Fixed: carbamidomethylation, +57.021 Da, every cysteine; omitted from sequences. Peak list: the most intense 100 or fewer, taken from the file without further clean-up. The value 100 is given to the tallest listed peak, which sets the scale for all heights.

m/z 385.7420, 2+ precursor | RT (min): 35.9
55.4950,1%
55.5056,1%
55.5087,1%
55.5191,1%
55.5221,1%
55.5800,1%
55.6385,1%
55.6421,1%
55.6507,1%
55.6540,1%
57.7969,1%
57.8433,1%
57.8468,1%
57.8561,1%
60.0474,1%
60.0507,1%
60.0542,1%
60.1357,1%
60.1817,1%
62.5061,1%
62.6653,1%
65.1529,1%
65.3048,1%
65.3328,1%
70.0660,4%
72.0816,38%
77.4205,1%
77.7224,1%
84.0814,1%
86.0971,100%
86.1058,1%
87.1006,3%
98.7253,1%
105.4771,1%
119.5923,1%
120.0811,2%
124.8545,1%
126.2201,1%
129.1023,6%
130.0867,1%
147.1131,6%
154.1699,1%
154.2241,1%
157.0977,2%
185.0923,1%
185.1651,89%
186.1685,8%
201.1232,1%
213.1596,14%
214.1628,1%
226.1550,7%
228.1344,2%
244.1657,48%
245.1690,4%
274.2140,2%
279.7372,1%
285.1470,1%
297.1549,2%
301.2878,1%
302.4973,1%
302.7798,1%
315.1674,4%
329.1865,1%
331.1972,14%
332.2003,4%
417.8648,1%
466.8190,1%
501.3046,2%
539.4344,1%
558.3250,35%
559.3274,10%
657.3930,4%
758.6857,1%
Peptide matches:
1) LVGGISPK | 99%
Elemental formula: C35H63N9O10
Theoretical neutral mass: 769.4698 Da
Share of listed intensity explained: 90%
Backbone bonds with an ion: 6 of 7
From protein: Succinate--CoA ligase [ADP/GDP-forming] subunit alpha, mitochondrial (Scsalpha1, Q94522)
Protein's organism: Drosophila melanogaster
Measured neutral mass: 769.469 Da
Residues whose order the peaks leave open: G4-I5
Annotated peaks:
86.0971  immonium L/I
185.1651  a2
244.1657  y2
72.0816  immonium V
558.3250  y6
331.1972  y3
213.1596  b2
559.3274  y6 isotope
186.1685  a2 isotope
226.1550  y2-H2O
147.1131  y1
129.1023  y1-H2O
245.1690  y2 isotope
315.1674  int(GGIS)
70.0660  immonium P
332.2003  y3 isotope
657.3930  y7
87.1006  immonium L/I isotope
228.1344  int(GGI)
157.0977  int(VG)
501.3046  y5
130.0867  y1-NH3
201.1232  int(IS)
84.0814  immonium K-NH3
214.1628  b2 isotope
185.0923  int(SP)

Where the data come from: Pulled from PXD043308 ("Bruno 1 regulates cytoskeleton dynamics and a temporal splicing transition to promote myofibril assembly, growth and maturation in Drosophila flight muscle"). Sample from Drosophila melanogaster. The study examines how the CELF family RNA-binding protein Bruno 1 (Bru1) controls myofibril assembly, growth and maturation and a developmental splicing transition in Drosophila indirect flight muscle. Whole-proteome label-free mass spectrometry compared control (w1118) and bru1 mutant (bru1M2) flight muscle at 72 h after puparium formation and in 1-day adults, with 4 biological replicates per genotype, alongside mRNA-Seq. Conditions of this sample: material: flight muscle. Protein digestion was performed with trypsin. The instrument in this experiment was Q Exactive HF; ions were fragmented by HCD.